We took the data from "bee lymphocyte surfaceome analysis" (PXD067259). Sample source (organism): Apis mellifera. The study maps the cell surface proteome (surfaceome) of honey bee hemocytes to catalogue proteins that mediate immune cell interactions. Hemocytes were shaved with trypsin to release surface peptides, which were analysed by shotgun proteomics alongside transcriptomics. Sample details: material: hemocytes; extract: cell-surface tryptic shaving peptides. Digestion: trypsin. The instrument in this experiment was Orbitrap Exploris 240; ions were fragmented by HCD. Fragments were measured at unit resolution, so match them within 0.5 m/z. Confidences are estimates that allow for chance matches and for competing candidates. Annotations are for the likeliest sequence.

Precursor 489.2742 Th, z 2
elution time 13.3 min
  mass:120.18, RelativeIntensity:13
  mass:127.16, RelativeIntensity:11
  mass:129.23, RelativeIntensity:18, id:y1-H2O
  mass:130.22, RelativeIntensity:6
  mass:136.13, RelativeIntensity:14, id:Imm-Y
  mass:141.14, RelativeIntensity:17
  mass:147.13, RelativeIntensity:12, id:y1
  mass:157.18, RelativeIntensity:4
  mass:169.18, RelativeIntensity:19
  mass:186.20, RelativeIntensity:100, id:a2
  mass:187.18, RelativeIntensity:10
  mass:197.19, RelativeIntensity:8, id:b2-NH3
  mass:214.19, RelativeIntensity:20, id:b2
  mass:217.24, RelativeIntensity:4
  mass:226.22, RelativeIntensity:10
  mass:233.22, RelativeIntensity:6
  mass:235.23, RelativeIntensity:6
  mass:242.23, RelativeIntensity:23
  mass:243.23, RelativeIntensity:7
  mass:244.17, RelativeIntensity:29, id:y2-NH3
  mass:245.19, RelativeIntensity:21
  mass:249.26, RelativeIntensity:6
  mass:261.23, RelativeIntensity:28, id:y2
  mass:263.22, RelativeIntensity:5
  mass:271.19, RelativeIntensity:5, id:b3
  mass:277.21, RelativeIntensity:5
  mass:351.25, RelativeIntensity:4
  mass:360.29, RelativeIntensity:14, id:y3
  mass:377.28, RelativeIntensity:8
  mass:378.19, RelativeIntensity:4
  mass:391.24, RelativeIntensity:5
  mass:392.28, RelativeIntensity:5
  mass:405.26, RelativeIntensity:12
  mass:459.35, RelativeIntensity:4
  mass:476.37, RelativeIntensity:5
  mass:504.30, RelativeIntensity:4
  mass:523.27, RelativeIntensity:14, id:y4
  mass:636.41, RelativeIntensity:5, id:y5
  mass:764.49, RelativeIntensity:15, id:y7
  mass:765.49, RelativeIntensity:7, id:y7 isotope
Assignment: NVGAIYVNK
Chance of being right: 0.99
Other candidates: none close
Mods: none
Precursor mass error: -0.3 ppm
Share of listed intensity explained: 56%
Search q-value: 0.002
Species: Apis mellifera
Peptide ends: one end was not made by the enzyme